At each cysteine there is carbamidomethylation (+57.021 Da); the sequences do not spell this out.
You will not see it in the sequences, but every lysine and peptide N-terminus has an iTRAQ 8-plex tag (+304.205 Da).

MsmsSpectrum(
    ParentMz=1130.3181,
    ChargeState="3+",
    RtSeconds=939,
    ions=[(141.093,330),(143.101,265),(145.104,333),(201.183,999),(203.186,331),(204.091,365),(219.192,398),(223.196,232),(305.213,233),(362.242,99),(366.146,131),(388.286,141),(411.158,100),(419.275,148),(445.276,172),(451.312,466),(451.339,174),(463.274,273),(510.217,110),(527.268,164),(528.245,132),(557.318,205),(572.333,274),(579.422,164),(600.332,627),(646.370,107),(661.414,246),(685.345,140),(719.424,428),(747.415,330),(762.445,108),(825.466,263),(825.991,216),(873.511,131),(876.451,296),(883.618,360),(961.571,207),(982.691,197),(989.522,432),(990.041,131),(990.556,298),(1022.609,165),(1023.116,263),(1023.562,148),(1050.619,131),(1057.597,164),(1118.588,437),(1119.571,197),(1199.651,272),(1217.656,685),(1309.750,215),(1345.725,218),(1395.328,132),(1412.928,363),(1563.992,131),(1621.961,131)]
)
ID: GTHFEIEVKPDDTVTEVKK
Confidence: 0.99
Alternatives: none
Modifications: only the fixed ones; Theoretical neutral mass: 3387.9325 Da; Share of listed intensity explained: 38%; Backbone bonds with an ion: 11 of 18; Stretches of unproven order: G1-T2, P10-E16
Peak labels: {"whole tag": 305.213, "b2-H2O": 445.276, "y1": 451.312, "b2": 463.274, "b3": 600.332, "internal-EVK": 661.414, "b4": 747.415, "b9^2": 825.466, "b5": 876.451, "y2": 883.618, "y3": 982.691, "b6": 989.522, "b7": 1118.588, "b8-H2O": 1199.651, "b8": 1217.656, "y16^2": 1395.328}

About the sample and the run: Origin (species): Arachis hypogaea. Conditions of this sample: run type: fraction series; material: shell; extract: high-pH reversed-phase peptide fraction; itraq channels: mixed treatment conditions. The digest was prepared with trypsin. Spectra from TripleTOF 5600.